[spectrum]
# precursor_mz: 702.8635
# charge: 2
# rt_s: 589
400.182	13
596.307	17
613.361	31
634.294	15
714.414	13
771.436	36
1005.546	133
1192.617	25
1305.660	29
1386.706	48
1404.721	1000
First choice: VNGEPHGTPEIVR (99%)
Modifications: none
Formula: C60H97N19O20
Mass error: -2.3 ppm
Backbone bonds with an ion: 6 of 12
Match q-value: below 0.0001
Source protein: ATP-dependent bile acid permease (YBT1, P32386)
Position in protein: 118-130
Species: Saccharomyces cerevisiae
Observed mass: 1403.712 Da
Marked peaks:
ion	m/z
prec+	1404.721
y9+	1005.546
y7+	771.436
y5+	613.361
y12+	1305.660
y11++	596.307
b6+	634.294
b4+	400.182
y6+	714.414

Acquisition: Source species: Saccharomyces cerevisiae. Vacuoles isolated from stationary-phase yeast cells; label-free LC-MS/MS acquired on Orbitrap Eclipse and timsTOF Pro for cross-validation. Sample details: strain: BY4741; material: isolated vacuoles; genotype: wild type; time: stationary phase. Peptides were produced with trypsin as the protease.